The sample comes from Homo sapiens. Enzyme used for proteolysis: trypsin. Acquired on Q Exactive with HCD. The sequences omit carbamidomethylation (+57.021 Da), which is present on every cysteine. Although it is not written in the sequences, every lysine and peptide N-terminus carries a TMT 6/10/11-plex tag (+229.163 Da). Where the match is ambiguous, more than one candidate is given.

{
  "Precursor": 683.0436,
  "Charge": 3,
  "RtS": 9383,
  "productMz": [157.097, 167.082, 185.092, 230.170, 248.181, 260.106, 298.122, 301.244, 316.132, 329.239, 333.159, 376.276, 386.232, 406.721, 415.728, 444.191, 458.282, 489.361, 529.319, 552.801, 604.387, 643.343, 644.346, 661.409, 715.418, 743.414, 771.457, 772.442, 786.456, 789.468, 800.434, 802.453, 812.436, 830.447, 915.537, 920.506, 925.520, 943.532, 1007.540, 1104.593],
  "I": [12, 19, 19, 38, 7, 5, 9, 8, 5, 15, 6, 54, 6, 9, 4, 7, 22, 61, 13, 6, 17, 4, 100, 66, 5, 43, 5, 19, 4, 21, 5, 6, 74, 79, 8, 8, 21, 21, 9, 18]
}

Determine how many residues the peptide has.
Length: 15 residues.

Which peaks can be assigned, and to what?
157.10,int. PS-CO
167.08,int. PS-H2O
185.09,int. PS
230.17,cleaved tag
260.11,int. MQ
298.12,int. PSM-H2O
301.24,a1
316.13,int. PSM
329.24,b1
376.28,y1
386.23,y5-H2O++
444.19,int. PSMQ
458.28,b2
489.36,y2
529.32,b3
552.80,y8++
604.39,y3
644.35,b4
661.41,y4
715.42,a5
743.41,b5
771.46,y5-H2O
772.44,y5-NH3
789.47,y5
802.45,a6
812.44,b6-H2O
830.45,b6
915.54,a7
920.51,y6
925.52,b7-H2O
943.53,b7
1007.54,y7
1104.59,y8

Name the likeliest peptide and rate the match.
VEADVSLPSMQGDLK (very strong)

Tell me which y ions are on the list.
y1, y2, y3, y4, y5, y6, y7 and y8.

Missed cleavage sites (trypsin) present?
No, none.

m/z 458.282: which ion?
What appears at m/z 458.282 is b2, namely the first 2 residues (VE), charge 1+.

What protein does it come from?
Protein AHNAK2 (AHNAK2, Q8IVF2), residues 1193 to 1207.